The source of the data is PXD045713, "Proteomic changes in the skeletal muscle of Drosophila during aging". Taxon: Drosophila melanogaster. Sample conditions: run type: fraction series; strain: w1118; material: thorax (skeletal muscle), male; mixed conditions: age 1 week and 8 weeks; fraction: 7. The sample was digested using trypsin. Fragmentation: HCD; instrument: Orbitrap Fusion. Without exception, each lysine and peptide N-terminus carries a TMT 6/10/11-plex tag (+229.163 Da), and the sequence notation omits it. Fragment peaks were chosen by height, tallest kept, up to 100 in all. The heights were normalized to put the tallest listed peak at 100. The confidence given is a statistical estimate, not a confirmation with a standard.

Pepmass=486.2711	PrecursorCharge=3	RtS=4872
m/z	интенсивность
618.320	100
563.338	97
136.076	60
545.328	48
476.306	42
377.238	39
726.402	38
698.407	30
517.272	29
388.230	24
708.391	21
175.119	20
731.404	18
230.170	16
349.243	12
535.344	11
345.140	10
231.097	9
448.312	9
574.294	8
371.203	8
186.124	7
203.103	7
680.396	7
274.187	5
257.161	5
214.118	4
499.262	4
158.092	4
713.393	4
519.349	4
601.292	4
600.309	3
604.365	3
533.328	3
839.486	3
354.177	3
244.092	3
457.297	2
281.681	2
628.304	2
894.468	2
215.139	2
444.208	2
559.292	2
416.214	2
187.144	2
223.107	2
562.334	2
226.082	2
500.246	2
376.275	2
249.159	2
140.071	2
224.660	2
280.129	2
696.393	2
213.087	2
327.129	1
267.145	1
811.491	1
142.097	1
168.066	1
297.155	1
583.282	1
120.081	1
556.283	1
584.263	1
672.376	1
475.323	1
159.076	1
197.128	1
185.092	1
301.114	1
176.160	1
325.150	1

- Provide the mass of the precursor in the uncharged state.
  1455.791 Da. Working: subtract the proton mass 1.00728 from the m/z, then multiply by 3.

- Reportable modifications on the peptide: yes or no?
  No, there is none to report.

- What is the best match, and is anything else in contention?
  FVSYITENVR
Conf.: confident
Lower-ranked matches: none

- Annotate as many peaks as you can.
  immonium F (120.08); immonium Y (136.08); y1-NH3 (158.09); y1 (175.12); internal NV-CO (186.12); internal IT-CO (187.14); internal IT-H2O (197.13); internal TE-CO (203.10); internal TE-H2O (213.09); internal NV (214.12); internal IT (215.14); internal EN-H2O (226.08); cleaved tag (230.17); internal TE (231.10); internal EN (244.09); y2-NH3 (257.16); y2 (274.19); internal TEN-H2O (327.13); internal TEN (345.14); a1 (349.24); y3-NH3 (371.20); b1 (377.24); y3 (388.23); internal TENV (444.21); a2 (448.31); b2 (476.31); y4-H2O (499.26); y4-NH3 (500.25); y4 (517.27); a3 (535.34); b3-H2O (545.33); b3 (563.34); y5-H2O (600.31); y5-NH3 (601.29); y5 (618.32); a4 (698.41); b4-H2O (708.39); y6-H2O (713.39); b4 (726.40); y6 (731.40); a5 (811.49); b5 (839.49); y7 (894.47)

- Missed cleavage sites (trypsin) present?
  No.